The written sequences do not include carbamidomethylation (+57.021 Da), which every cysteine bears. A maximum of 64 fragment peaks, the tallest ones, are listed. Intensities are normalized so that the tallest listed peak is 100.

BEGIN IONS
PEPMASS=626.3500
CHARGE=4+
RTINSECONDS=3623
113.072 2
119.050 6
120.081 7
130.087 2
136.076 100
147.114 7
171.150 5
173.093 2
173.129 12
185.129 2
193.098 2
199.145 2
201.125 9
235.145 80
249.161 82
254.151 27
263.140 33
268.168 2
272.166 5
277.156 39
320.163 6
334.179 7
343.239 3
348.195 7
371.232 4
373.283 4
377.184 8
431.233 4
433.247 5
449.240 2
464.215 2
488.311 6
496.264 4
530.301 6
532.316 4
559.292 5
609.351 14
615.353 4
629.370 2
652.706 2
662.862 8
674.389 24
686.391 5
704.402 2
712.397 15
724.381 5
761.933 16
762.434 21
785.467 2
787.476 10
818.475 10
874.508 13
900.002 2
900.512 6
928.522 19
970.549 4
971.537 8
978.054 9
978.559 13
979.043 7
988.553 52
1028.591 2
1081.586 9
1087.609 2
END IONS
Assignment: YLATVVGYLVVSRPFLDLSHPR [probable]
Formula: C118H184N30O30; Matched intensity: 58%; Cleavages seen: 14 of 21; Protein: ATP-binding cassette sub-family D member 3 (ABCD3, P28288); Residues: 323-344; Species: Homo sapiens; Residues the ladder does not order: Y1-L2, S12-R13, P14-L16, S19-R22
Peak annotations:
immonium F	120.081
immonium Y	136.076
internal-VV-28	171.150
internal-AT	173.093
internal-TV-28	173.129
internal-LA	185.129
internal-VV	199.145
internal-TV	201.125
a2	249.161
b2	277.156
internal-VGY	320.163
internal-GYL	334.179
b3	348.195
internal-ATVV	371.232
b4-18	431.233
internal-VGYL	433.247
b4	449.240
y4	496.264
b5-18	530.301
y5	609.351
b6-18	629.370
y11^2+	662.862
b7-18	686.391
b7	704.402
y12^2+	712.397
y6	724.381
y13^2+	761.933
y13^2+ isotope	762.434
y14^2+	818.475
y15^2+	900.002
y16^2+	928.522
y17^2+	978.054
y17^2+ isotope	978.559
y9	1081.586

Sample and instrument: Sample species: Homo sapiens. The protease used was trypsin. Fragmentation technique: HCD.